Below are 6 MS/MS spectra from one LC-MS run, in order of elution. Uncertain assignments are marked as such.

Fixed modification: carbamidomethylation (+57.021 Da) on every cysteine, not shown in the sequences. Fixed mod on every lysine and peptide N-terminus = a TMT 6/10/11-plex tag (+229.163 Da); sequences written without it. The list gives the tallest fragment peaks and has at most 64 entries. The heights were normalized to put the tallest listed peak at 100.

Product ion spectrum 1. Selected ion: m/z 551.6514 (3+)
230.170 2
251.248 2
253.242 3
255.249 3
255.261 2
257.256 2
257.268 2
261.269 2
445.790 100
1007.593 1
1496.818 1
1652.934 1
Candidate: EKYQLTEQR
Assignment confidence: low, 60%
Could also be: none
Fragment assignments:
1007.593 → b_4
1652.934 → precursor
230.170 → whole tag

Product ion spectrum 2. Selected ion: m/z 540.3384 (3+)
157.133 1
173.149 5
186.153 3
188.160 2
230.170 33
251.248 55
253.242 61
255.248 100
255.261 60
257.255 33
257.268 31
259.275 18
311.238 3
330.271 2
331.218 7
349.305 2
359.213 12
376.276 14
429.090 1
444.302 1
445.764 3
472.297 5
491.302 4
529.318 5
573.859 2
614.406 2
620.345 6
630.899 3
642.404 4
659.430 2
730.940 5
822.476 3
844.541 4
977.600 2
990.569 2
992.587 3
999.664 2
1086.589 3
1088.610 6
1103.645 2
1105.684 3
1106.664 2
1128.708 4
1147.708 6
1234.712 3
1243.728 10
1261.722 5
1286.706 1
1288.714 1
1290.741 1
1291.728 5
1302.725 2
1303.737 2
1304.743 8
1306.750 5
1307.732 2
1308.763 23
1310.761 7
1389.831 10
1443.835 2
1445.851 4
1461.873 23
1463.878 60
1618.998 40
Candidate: ELGLKEDK
Assignment confidence: fairly high, 90%
Could also be: none
Chemical formula: C64[13C]12H130N13[15N]3O21 | Cleavages seen: 7 of 7 | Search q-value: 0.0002
Fragment assignments:
376.276 → y_1
491.302 → y_2
620.345 → y_3
977.600 → y_4
1147.708 → y_6
630.899 → y_7++
359.213 → b_1
472.297 → b_2
529.318 → b_3
642.404 → b_4
999.664 → b_5
1128.708 → b_6
1243.728 → b_7
331.218 → a_1
444.302 → a_2
614.406 → a_4
1618.998 → precursor
230.170 → whole tag

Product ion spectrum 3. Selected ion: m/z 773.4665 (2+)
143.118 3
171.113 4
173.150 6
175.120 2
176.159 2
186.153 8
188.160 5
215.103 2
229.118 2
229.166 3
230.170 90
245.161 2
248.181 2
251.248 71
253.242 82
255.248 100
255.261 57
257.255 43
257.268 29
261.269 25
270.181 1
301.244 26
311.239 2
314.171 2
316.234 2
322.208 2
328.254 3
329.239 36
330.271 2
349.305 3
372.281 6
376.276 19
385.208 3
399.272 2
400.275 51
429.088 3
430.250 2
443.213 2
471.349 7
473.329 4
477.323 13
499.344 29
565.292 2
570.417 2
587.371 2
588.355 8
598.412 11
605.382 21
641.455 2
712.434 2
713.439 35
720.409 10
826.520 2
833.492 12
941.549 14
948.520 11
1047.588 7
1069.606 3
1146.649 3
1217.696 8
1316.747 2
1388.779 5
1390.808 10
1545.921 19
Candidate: VAVVDIDQTK
Assignment confidence: high, 99%
Could also be: none
Chemical formula: C63[13C]8H122N14[15N]2O21 | Cleavages seen: 9 of 9 | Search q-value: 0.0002
Fragment assignments:
376.276 → y_1
477.323 → y_2
605.382 → y_3
720.409 → y_4
833.492 → y_5
948.520 → y_6
1047.588 → y_7
1146.649 → y_8
1217.696 → y_9
329.239 → b_1
400.275 → b_2
499.344 → b_3
598.412 → b_4
713.439 → b_5
826.520 → b_6
941.549 → b_7
1069.606 → b_8
587.371 → y_3-H2O
588.355 → y_3-NH3
301.244 → a_1
372.281 → a_2
471.349 → a_3
570.417 → a_4
1545.921 → precursor
270.181 → internal-AVV
314.171 → internal-VVD
385.208 → internal-AVVD
443.213 → internal-VDID
230.170 → whole tag

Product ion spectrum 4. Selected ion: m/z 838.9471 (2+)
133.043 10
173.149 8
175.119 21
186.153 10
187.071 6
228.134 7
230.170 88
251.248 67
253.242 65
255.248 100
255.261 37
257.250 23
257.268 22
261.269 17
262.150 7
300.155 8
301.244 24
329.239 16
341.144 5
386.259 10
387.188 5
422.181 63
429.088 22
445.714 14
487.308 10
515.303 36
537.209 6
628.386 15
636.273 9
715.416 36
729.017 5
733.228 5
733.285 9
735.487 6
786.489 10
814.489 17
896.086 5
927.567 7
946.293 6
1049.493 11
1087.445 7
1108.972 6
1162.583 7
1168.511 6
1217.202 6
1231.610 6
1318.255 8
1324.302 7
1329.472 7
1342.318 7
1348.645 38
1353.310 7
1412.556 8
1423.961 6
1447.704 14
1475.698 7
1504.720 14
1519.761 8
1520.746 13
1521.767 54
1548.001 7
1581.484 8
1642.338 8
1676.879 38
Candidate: VGEISVLNVDCSR
Assignment confidence: high, 99%
Could also be: none
Chemical formula: C67[13C]4H122N19[15N]O24S | Cleavages seen: 12 of 12 | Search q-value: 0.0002
Fragment assignments:
175.119 → y_1
262.150 → y_2
422.181 → y_3
537.209 → y_4
636.273 → y_5
1049.493 → y_9
1162.583 → y_10
1348.645 → y_12
329.239 → b_1
386.259 → b_2
515.303 → b_3
628.386 → b_4
715.416 → b_5
814.489 → b_6
927.567 → b_7
733.285 → y_6-NH3
301.244 → a_1
487.308 → a_3
786.489 → a_6
1676.879 → precursor
300.155 → internal-GEI
387.188 → internal-GEIS
133.043 → imm C(cam)
230.170 → whole tag

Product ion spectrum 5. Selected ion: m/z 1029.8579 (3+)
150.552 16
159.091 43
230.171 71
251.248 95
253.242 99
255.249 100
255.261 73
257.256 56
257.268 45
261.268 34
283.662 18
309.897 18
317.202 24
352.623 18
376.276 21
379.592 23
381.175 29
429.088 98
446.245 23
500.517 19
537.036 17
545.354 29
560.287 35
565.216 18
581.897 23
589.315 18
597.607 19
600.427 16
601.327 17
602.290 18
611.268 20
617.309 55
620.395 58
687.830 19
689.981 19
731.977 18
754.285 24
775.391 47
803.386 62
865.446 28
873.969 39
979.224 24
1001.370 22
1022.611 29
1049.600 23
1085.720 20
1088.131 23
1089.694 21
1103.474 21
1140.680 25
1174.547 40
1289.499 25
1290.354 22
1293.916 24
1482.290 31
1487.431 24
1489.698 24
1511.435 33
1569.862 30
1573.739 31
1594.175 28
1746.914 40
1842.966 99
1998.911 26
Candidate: SENGWWGAGAPPDAEEDVTIRPFK
Assignment confidence: fairly high, 90%
Could also be: none
Chemical formula: C134[13C]8H209N33[15N]2O42 | Cleavages seen: 10 of 23 | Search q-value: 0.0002
Fragment assignments:
376.276 → y_1
620.395 → y_3
1089.694 → y_7
545.354 → y_7++
1842.966 → y_14
317.202 → b_1
446.245 → b_2
560.287 → b_3
617.309 → b_4
803.386 → b_5
1174.547 → b_9
589.315 → a_4
775.391 → a_5
381.175 → internal-APPD
159.091 → imm W
230.171 → whole tag

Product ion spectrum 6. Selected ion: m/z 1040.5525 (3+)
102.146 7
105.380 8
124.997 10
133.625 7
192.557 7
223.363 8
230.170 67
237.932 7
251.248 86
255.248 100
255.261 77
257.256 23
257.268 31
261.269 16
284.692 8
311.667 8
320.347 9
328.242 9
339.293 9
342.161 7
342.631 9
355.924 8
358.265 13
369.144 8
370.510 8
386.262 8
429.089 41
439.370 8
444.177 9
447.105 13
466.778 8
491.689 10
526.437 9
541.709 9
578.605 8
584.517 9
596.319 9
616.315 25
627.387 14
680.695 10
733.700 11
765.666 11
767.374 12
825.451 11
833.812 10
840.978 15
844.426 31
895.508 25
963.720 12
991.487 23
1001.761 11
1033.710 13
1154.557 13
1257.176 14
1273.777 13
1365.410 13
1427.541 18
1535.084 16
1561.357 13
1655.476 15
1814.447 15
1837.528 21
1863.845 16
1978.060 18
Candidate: GVDDLDFYIGDEAIDKPSYATK
Assignment confidence: fairly high, 90%
Could also be: none
Chemical formula: C133[13C]12H222N27[15N]3O45 | Cleavages seen: 7 of 21 | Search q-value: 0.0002
Fragment assignments:
895.508 → y_6
840.978 → y_11++
386.262 → b_2
616.315 → b_4
844.426 → b_6
991.487 → b_7
1154.557 → b_8
358.265 → a_2
230.170 → whole tag

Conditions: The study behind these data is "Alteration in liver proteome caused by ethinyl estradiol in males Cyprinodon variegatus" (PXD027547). The sample was obtained from Cyprinodon variegatus. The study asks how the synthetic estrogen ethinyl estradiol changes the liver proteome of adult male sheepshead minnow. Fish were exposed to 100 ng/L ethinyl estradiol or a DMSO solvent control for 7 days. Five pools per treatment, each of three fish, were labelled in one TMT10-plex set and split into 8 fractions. Conditions of this sample: run type: fraction series; material: liver; sex: male; TMT mix: 5 ethinyl estradiol 100 ng/L pools and 5 solvent control (DMSO) pools; time: 7 days exposure. Proteins were digested with trypsin. The mass spectrometer used for acquisition was LTQ Orbitrap Elite.